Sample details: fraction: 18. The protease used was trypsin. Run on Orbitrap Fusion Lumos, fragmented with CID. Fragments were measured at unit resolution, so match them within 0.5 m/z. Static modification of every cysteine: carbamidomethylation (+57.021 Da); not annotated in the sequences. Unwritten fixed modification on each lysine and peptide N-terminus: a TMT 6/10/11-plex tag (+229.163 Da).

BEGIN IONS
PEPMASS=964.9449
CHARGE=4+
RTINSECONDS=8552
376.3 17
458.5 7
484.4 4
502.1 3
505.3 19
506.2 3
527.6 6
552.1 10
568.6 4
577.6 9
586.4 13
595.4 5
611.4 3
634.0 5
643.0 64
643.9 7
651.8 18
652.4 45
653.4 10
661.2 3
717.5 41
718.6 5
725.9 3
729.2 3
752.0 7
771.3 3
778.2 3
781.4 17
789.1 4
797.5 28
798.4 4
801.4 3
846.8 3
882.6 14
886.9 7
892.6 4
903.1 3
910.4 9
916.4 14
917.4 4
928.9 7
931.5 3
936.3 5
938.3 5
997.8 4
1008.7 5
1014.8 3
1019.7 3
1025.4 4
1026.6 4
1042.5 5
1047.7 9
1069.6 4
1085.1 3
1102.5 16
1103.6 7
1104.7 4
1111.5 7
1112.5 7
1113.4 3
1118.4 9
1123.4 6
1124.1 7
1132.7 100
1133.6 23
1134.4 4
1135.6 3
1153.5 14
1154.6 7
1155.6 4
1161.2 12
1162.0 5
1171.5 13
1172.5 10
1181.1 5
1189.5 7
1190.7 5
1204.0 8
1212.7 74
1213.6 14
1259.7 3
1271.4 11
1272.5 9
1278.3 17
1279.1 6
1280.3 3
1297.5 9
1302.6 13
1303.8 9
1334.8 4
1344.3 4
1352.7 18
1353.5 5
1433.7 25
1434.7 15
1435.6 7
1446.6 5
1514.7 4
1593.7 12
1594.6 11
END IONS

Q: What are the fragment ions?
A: 376.3 = y1 +K | 505.3 = y2 +E | 652.4 = y3 +F | 781.4 = y4 +E | 910.4 = y5 +E | 1153.5 = y7 +WG | 577.6 = y7^2 | 882.6 = y13^2 | 1132.7 = y17^2 | 1212.7 = y18^2 +C | 1278.3 = y19^2 +M | 1334.8 = y20^2 +L | 801.4 = b5 | 916.4 = b6 +D | 1102.5 = b7 +W | 1189.5 = b8 +S | 1302.6 = b9 +L | 1433.7 = b10 +M | 717.5 = b10^2 | 1593.7 = b11 +C | 797.5 = b11^2 | 1047.7 = b15^2 | 1181.1 = b18^2 +PGL | 1352.7 = b21^2 +DEV | 1171.5 = b8-H2O | 506.2 = y2 iso1 | 653.4 = y3 iso1 | 917.4 = b6 iso1 | 1103.6 = b7 iso1 | 1154.6 = y7 iso1 | 1190.7 = b8 iso1 | 1434.7 = b10 iso1 | 1594.6 = b11 iso1

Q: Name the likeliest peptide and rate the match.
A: VETNQDWSLMCPNECPGLDEVWGEEFEK - near certain

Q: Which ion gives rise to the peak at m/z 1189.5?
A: The peak at m/z 1189.5 belongs to b8, i.e. the first 8 residues (VETNQDWS), charge 1+.

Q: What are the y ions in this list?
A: y1, y2, y3, y4, y5, y7, y13, y17, y18, y19 and y20.